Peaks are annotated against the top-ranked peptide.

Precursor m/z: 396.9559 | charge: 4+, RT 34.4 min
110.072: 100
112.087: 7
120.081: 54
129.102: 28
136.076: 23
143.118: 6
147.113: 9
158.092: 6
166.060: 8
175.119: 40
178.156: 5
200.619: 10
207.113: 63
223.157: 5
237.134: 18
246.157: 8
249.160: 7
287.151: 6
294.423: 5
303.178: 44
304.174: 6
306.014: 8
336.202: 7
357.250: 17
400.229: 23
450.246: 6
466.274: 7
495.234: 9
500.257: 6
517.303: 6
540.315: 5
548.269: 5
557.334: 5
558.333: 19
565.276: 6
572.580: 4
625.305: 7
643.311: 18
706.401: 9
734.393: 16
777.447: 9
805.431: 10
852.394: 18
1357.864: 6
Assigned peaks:
- y1, 175.119
- y2, 246.157
- y3, 303.178
- y4, 400.229
- y4 2+, 200.619
- y7, 643.311
- b7, 805.431
- b9 2+, 500.257
- y1-NH3, 158.092
- y7-H2O, 625.305
- y11-H2O 2+, 548.269
- int FR, 304.174
- immonium H, 110.072
- immonium R-NH3, 112.087
- immonium F, 120.081
- immonium Y, 136.076
Rank 1: AFRPYGLHGGEPGAR, probability 0.99
Precursor mass error: -0.8 ppm | Matched intensity: 54% | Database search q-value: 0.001 | Organism: Homo sapiens | Observed mass: 1583.794 Da

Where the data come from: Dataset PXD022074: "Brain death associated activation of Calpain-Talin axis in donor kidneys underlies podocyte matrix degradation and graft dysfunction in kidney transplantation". The biological source of the sample is Homo sapiens. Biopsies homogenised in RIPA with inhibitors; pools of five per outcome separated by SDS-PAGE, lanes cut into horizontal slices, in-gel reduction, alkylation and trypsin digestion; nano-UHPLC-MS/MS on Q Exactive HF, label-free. Recorded for this sample: run type: fraction series; material: kidney cortex biopsy, pooled; fraction: gel slice 06. The digestion used trypsin. Data were collected on Q Exactive HF.